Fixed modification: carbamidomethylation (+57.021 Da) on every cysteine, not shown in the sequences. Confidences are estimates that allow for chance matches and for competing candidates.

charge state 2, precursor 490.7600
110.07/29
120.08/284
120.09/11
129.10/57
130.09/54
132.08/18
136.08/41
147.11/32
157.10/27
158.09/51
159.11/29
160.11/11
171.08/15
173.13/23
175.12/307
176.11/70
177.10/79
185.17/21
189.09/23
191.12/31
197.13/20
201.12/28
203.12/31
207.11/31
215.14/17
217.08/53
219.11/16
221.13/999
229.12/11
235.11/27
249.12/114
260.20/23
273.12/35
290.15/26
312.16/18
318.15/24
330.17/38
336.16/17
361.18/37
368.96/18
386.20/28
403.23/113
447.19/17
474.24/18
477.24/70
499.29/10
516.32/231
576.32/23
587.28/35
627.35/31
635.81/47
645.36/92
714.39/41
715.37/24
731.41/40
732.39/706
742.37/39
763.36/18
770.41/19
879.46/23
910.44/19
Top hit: TFSEILN(deam)R - 0.95; alternatively TFSEILDR - 0.05
The fragments do not clearly separate these candidates.
Chemical formula: C43H69N11O15
Precursor mass error: +8.1 ppm
Organism: Homo sapiens
Neutral mass: 979.505 Da
Labelled peaks for the leading candidate:
110.07/29 <?>
120.08/284 <immonium F>
120.09/11 <?>
129.10/57 <?>
130.09/54 <?>
132.08/18 <?>
136.08/41 <?>
147.11/32 <?>
157.10/27 <?>
158.09/51 <y1-NH3>
159.11/29 <?>
160.11/11 <?>
171.08/15 <?>
173.13/23 <?>
175.12/307 <y1>
176.11/70 <?>
177.10/79 <?>
185.17/21 <?>
189.09/23 <SE-CO internal>
191.12/31 <?>
197.13/20 <?>
201.12/28 <LN(deam)-CO internal>
203.12/31 <?>
207.11/31 <FS-CO internal>
215.14/17 <?>
217.08/53 <SE internal>
219.11/16 <?>
221.13/999 <a2>
229.12/11 <LN(deam) internal>
235.11/27 <FS internal>
249.12/114 <b2>
260.20/23 <?>
273.12/35 <y2-NH3>
290.15/26 <y2>
312.16/18 <SEI-H2O internal>
318.15/24 <b3-H2O>
330.17/38 <SEI internal>
336.16/17 <b3>
361.18/37 <?>
368.96/18 <?>
386.20/28 <y3-NH3>
403.23/113 <y3>
447.19/17 <b4-H2O>
474.24/18 <?>
477.24/70 <?>
499.29/10 <y4-NH3>
516.32/231 <y4>
576.32/23 <?>
587.28/35 <?>
627.35/31 <y5-H2O>
635.81/47 <?>
645.36/92 <y5>
714.39/41 <y6-H2O>
715.37/24 <y6-NH3>
731.41/40 <?>
732.39/706 <y6>
742.37/39 <?>
763.36/18 <?>
770.41/19 <?>
879.46/23 <y7>
910.44/19 <?>

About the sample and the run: The specimen is from Homo sapiens. Cleaved with trypsin. Ion dissociation was performed by HCD.